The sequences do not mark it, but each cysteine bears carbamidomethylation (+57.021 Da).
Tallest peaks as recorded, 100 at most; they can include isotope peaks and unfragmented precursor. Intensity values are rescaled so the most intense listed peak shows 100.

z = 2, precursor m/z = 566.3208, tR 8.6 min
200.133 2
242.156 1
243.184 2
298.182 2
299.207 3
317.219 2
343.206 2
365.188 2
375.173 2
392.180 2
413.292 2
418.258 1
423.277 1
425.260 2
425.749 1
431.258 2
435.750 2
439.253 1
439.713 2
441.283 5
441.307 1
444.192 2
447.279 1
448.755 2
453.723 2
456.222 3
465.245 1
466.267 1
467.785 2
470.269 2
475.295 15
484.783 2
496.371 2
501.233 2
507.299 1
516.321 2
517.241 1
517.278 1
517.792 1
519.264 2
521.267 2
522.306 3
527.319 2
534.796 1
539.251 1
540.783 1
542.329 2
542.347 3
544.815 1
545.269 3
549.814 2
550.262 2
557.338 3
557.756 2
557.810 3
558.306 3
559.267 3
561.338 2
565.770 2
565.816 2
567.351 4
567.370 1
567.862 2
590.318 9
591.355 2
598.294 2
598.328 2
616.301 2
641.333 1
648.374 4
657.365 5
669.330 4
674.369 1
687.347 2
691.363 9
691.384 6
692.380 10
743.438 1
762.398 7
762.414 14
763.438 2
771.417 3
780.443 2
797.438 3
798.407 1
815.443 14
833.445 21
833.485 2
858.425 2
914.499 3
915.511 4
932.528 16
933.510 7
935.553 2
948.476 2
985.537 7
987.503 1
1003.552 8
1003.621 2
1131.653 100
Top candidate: KAVAATN[+0.9840]GTVAK, probability 0.99
Mods: deamidation on N7 | Formula: C48H86N14O17 | Intensity explained: 32% | Observed mass: 1130.627 Da
Peak annotations: 299.207 b3, 317.219 y3, 413.292 a5, 423.277 b5-18, 441.283 b5, 448.755 b10-18(2+), 475.295 y5, 542.329 b6, 557.810 precursor-17(2+), 590.318 y6, 657.365 b7, 691.363 y7, 762.398 y8, 798.407 b9-17, 815.443 b9, 833.445 y9, 914.499 b10, 932.528 y10, 985.537 b11, 1003.552 y11

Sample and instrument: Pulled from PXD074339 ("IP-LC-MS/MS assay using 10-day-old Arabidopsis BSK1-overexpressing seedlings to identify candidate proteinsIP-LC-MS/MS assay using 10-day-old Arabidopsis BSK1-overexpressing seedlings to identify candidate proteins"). Derived from Arabidopsis thaliana. Recorded for this sample: material: seedlings; time: 10 days; extract: anti-GFP immunoprecipitation. The digestion used trypsin. Acquired on timsTOF Pro with CID.